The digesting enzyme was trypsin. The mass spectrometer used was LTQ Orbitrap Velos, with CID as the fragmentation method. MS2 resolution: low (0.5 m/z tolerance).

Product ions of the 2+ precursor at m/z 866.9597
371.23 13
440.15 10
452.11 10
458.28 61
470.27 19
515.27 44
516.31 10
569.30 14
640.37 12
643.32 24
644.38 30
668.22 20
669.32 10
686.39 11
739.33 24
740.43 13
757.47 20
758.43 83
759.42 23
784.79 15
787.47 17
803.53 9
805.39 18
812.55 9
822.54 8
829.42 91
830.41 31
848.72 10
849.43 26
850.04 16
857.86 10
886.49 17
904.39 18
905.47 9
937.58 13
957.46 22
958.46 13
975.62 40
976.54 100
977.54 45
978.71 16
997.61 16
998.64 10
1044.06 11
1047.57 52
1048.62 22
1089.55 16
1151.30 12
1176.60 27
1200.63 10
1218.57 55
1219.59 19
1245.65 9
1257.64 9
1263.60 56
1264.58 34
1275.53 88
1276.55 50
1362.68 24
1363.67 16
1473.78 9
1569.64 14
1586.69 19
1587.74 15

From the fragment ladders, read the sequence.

Precursor: m/z 866.9597; charge: 2+; neutral mass: 1731.905 Da.

y ions read from the C-terminal end; the starting point is water plus a proton (19.018):
y? 458.28: +439.26 = residues not identified by this step
y? 515.27: +56.99 = G
y? 644.38: +129.11 = E
y? 758.43: +114.05 = N
y? 829.42: +70.99 = A
y? 976.54: +147.12 = F
y? 1047.57: +71.03 = A
y? 1176.60: +129.03 = E
y? 1263.60: +87.00 = S
y? 1362.68: +99.08 = V
MH+ minus the last y ion: 370.23 = residues not identified by this step

b ladder from the N-terminus, baseline proton = 1.007:
b? 371.23: +370.22 = residues not identified by this step
b? 470.27: +99.04 = V
b? 686.39: +216.12 = maybe C + L/I, or D + T, or E + S; order not shown
b? 757.47: +71.08 = A
b? 904.39: +146.92 = F
b? 975.62: +71.23 = A
b? 1089.55: +113.93 = N
b? 1218.57: +129.02 = E
b? 1275.53: +56.96 = G
b? 1473.78: +198.25 = maybe P + T, or V + V; order not shown
b? 1586.69: +112.91 = L/I
Last b ion to whole peptide (MH+, less water): 128.21 = K/Q

The steps fix [gap 370.22]VSEAFANEG[gap 198.25]L(K/Q), where a mass stands for residues that they leave open. Mass does not tell L from I, so L stands for either.

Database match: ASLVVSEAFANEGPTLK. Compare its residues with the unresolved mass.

ASLV weighs 370.222, for the gap of 370.22.
PT weighs 198.100, for the gap of 198.25.
Whole peptide: calculated 1731.904 Da, measured 1731.905.

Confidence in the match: firm
Interpreted peaks:
371.23,b(4)
458.28,y(4)
470.27,b(5)
515.27,y(5)
516.31,y(5) isotope
644.38,y(6)
686.39,b(7)
739.33,b(8)-H2O
757.47,b(8)
758.43,y(7)
759.42,y(7) isotope
829.42,y(8)
830.41,y(8) isotope
857.86,parent-H2O++
886.49,b(9)-H2O
904.39,b(9)
905.47,b(9) isotope
957.46,b(10)-H2O
975.62,b(10)
976.54,y(9)
977.54,y(9) isotope
1047.57,y(10)
1048.62,y(10) isotope
1089.55,b(11)
1176.60,y(11)
1200.63,b(12)-H2O
1218.57,b(12)
1219.59,b(12) isotope
1245.65,y(12)-H2O
1257.64,b(13)-H2O
1263.60,y(12)
1264.58,y(12) isotope
1275.53,b(13)
1276.55,b(13) isotope
1362.68,y(13)
1363.67,y(13) isotope
1473.78,b(15)
1586.69,b(16)
1587.74,b(16) isotope